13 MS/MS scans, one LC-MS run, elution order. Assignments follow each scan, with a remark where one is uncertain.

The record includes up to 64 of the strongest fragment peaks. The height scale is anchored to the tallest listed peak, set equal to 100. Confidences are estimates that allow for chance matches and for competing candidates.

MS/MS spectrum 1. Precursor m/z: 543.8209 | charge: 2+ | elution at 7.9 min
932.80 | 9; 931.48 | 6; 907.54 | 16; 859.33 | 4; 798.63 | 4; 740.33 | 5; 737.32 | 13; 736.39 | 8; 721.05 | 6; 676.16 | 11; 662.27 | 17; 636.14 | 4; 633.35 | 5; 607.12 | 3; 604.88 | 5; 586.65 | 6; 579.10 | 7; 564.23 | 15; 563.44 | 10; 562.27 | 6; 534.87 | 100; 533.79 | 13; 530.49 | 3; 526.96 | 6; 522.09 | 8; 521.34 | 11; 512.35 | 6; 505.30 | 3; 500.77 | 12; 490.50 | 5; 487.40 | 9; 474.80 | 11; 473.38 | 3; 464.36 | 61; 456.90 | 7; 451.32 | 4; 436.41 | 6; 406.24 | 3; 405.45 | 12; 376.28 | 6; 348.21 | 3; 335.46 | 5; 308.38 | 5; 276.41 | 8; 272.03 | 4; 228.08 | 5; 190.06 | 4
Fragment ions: no ion series assigned
Peptide: no confident match

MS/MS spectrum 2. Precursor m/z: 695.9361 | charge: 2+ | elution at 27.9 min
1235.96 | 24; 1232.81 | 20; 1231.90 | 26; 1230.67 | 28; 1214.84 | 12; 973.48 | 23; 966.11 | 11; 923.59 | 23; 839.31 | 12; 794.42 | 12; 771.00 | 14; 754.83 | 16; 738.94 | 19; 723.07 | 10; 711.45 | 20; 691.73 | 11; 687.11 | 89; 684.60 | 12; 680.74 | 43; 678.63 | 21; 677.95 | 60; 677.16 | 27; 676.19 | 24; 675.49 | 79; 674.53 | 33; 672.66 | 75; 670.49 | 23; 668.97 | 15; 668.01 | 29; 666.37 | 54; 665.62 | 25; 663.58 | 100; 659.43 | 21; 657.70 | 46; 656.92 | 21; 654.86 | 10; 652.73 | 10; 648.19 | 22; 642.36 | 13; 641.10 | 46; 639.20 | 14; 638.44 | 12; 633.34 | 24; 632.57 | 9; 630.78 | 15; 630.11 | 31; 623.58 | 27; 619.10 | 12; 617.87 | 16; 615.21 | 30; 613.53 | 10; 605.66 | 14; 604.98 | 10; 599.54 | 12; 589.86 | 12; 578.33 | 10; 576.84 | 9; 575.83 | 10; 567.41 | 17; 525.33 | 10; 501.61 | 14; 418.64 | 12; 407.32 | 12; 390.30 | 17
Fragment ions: no ion series assigned
Peptide: unassigned

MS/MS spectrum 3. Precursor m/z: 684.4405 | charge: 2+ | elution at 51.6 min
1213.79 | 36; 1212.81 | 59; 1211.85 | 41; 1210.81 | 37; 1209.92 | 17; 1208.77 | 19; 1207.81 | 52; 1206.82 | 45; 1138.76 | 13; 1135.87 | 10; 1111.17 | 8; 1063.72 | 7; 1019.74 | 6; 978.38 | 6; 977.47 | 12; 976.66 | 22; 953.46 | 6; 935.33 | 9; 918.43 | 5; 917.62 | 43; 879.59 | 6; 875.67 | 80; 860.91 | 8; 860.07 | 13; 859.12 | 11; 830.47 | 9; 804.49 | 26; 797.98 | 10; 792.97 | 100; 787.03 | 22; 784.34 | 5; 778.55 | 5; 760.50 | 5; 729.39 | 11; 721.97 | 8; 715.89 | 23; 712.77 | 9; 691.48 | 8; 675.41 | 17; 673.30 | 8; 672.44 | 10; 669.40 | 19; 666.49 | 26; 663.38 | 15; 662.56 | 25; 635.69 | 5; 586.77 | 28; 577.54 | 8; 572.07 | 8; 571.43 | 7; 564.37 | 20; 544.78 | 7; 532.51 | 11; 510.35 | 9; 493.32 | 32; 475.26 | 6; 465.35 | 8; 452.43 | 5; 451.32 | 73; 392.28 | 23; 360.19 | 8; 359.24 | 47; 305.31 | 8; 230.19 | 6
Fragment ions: 875.67 is y(5), 451.32 is y(1), 917.62 is b(6), 493.32 is b(2), 804.49 is b(5), 392.28 is b(1), 976.66 is y(6), 564.37 is y(2), 675.41 is precursor-H2O(2+), 977.47 is y(6) M+1, 691.48 is b(4), 465.35 is a(2), 475.26 is b(2)-H2O, 760.50 is y(4)-H2O, 918.43 is b(6) M+1, 452.43 is y(1) M+1, 778.55 is y(4)
Peptide: [TMTpro]-STPTLIK[TMTpro] (0.90)
PTMs: a TMTpro tag on the N-terminus and a TMTpro tag on K7
Matched intensity: 31%
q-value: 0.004
Organism: Homo sapiens
Residues the ladder does not order: none

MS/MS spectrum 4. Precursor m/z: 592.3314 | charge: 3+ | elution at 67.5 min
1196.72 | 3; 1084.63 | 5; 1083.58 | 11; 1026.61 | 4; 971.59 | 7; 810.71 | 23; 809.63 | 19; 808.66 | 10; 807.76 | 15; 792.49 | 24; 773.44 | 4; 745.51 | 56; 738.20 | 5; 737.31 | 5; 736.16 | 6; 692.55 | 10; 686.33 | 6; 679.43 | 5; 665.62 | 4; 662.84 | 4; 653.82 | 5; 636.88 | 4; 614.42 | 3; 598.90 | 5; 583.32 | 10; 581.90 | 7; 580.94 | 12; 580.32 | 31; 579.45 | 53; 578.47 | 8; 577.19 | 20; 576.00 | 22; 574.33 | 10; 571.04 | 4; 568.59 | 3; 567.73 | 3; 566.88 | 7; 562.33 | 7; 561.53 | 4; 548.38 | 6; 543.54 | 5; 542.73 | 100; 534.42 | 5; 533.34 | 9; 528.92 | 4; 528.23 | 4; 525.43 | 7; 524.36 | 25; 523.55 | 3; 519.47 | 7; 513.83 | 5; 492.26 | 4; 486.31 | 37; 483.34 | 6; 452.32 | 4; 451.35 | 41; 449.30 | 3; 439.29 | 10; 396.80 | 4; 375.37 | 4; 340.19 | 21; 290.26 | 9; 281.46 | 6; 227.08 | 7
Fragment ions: no ion series assigned
Peptide: no reliable match

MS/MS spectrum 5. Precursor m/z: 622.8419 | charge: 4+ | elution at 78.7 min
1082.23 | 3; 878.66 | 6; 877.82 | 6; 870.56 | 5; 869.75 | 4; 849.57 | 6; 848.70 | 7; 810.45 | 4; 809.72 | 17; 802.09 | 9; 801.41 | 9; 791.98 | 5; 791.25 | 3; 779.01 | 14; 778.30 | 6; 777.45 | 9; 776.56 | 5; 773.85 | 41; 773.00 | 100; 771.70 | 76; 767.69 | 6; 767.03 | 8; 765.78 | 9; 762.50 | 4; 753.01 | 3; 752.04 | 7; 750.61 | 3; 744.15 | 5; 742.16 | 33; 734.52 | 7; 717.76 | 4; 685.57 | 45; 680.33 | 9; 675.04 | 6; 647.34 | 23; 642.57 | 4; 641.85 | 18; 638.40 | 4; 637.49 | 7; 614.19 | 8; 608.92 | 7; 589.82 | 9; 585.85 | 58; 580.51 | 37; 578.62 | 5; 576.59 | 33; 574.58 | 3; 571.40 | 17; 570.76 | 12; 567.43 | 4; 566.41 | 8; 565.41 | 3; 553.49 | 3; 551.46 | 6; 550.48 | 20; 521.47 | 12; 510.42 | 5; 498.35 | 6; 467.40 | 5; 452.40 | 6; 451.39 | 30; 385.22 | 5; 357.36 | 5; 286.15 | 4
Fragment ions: no ion series assigned
Peptide: no reliable match

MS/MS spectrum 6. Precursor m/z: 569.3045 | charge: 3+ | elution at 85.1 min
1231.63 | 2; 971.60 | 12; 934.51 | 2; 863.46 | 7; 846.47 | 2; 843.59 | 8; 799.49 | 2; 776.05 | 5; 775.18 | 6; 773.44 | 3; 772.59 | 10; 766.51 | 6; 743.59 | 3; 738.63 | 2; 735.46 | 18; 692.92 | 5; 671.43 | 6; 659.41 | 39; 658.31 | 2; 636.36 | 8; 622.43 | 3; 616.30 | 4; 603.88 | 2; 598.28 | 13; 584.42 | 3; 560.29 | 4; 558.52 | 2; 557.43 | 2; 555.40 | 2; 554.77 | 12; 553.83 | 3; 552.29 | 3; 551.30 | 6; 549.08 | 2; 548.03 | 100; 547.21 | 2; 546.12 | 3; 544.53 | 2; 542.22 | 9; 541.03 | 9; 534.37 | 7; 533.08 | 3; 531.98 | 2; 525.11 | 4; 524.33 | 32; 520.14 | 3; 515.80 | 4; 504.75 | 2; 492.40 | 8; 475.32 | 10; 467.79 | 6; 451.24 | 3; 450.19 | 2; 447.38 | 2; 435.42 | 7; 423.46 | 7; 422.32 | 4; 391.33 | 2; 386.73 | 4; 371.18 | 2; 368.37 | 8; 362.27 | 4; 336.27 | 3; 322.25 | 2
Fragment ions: no ion series assigned
Peptide: no reliable match

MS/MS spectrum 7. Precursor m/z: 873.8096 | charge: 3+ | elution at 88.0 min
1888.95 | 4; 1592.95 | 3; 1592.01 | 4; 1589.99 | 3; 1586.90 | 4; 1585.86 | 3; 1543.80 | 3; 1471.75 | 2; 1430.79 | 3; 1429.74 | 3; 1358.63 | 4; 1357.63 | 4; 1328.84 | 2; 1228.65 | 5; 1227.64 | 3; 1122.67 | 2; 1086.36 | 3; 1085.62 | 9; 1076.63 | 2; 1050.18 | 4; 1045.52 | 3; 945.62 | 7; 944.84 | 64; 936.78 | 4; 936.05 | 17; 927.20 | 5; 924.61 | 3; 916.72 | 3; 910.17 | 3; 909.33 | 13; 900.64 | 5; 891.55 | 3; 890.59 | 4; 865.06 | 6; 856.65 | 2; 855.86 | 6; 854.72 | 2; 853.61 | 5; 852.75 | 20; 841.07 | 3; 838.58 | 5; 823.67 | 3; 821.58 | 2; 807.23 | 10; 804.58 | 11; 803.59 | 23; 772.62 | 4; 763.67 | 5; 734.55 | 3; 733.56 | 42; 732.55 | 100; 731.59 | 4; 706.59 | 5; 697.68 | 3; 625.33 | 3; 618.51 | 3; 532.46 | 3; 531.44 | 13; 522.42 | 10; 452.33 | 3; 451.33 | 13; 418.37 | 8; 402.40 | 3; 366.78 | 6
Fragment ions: no ion series assigned
Peptide: unidentified

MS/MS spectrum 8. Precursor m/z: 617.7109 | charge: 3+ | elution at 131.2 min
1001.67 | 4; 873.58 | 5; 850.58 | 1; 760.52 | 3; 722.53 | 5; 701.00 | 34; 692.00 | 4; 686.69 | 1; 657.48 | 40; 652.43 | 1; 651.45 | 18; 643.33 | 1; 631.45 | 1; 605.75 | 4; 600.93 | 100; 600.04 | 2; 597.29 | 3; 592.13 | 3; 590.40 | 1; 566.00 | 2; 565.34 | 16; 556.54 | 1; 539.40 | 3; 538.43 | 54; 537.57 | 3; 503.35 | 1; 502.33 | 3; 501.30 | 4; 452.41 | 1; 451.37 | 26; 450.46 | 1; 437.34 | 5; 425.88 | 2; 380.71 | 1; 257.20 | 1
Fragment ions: 600.93 is b(5)(2+), 538.43 is y(2), 657.48 is b(6)(2+), 701.00 is b(7)(2+), 451.37 is y(1), 651.45 is y(3), 565.34 is b(4)(2+) or b(2)-NH3, 722.53 is y(4), 692.00 is b(7)-H2O(2+), 592.13 is b(5)-H2O(2+), 539.40 is y(2) M+1, 452.41 is y(1) M+1, 652.43 is y(3) M+1
Peptide: [TMTpro]-NYK[TMTpro]DALSK[TMTpro] (0.45) / [TMTpro]-M[Oxidation]SAK[TMTpro]SAISK[TMTpro] (0.30) / something else (0.25)
The fragments do not clearly separate these candidates.

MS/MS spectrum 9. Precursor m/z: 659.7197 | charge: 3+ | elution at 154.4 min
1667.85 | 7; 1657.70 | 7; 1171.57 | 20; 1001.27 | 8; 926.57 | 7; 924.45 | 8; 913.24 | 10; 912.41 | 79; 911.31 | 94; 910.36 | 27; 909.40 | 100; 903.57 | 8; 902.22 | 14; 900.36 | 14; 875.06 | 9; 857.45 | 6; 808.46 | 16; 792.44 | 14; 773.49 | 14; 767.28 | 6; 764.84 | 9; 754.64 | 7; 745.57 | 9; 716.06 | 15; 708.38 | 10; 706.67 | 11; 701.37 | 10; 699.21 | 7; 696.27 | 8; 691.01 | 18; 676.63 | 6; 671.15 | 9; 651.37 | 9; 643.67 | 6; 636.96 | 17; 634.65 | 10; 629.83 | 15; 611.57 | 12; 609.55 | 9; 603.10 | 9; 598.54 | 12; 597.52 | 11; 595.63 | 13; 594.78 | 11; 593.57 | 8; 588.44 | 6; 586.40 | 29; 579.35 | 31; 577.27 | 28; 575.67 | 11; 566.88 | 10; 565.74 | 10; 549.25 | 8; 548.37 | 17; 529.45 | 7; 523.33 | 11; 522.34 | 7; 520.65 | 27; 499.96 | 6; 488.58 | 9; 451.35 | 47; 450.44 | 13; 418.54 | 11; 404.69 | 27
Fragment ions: no ion series assigned
Peptide: unassigned

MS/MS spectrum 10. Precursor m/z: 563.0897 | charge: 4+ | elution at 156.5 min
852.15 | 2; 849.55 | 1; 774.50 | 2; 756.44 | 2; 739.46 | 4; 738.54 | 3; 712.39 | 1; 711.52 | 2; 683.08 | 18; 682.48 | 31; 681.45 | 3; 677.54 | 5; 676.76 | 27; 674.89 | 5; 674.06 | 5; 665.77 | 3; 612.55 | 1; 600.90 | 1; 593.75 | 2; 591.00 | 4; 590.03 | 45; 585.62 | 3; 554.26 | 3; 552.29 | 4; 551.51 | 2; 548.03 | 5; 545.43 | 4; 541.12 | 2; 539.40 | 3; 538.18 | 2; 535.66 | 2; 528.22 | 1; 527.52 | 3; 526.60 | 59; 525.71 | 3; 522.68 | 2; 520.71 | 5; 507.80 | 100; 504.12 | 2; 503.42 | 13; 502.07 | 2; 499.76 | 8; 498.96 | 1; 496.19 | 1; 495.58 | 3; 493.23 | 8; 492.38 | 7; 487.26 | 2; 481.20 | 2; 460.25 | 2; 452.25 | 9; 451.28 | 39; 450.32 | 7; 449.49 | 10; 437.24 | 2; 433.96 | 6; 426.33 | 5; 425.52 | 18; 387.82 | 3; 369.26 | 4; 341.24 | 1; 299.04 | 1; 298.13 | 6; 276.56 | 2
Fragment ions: no ion series assigned
Peptide: unassigned

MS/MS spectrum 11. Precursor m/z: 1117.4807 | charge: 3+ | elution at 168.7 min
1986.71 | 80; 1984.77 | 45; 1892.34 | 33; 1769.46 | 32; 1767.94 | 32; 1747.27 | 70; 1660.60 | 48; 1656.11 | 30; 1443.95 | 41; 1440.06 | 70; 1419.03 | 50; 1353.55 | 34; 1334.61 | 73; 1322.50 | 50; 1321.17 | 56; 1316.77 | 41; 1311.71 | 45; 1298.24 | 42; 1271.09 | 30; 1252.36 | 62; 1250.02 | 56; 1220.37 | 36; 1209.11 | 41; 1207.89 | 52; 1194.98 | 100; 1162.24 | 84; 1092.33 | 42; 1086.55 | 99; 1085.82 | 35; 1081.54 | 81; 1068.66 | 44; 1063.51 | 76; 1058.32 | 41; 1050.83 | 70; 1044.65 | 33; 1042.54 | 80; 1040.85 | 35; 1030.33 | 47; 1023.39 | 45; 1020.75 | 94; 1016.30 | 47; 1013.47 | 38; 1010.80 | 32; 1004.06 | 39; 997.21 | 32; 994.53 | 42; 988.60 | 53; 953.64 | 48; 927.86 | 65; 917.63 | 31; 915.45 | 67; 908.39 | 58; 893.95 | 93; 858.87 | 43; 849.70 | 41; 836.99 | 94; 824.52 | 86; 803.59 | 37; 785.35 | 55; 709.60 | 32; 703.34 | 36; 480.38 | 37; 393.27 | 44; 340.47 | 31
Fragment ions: no ion series assigned
Peptide: no peptide assigned

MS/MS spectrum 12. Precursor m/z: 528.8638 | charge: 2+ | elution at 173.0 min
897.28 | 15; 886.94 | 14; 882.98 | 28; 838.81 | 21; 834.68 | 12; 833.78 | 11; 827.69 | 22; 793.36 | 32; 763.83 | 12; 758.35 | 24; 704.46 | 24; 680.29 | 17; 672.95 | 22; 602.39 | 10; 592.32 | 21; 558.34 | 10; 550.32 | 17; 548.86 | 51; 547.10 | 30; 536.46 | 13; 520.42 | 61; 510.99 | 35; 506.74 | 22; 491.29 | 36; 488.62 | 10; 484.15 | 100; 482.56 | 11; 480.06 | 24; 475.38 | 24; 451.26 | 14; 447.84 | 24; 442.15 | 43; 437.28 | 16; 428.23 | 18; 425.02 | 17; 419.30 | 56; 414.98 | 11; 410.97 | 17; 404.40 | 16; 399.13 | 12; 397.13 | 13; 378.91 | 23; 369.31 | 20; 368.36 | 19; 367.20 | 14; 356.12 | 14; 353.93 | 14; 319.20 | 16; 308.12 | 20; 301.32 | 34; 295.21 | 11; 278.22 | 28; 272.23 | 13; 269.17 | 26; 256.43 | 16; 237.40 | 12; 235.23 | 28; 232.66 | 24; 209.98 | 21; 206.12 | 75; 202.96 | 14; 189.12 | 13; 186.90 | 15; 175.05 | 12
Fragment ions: no ion series assigned
Peptide: unidentified

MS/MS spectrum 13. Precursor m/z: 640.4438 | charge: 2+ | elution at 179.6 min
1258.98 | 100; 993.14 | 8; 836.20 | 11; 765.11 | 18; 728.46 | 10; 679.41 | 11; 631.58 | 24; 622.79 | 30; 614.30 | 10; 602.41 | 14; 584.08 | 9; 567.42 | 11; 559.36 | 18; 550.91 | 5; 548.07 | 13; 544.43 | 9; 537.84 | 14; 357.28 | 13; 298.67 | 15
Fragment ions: no ion series assigned
Peptide: not identified

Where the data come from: Taxon: Homo sapiens. Sample conditions: strain: HEK293T; material: cell lysate, soluble fraction after heating; treatment: thermal gradient 42-62 °C (PISA); fraction: 2. The protease here was trypsin. The fragmentation method was CID, and the measurements were made on Orbitrap Eclipse. Fragment masses are of low resolution, good to about 0.5 m/z.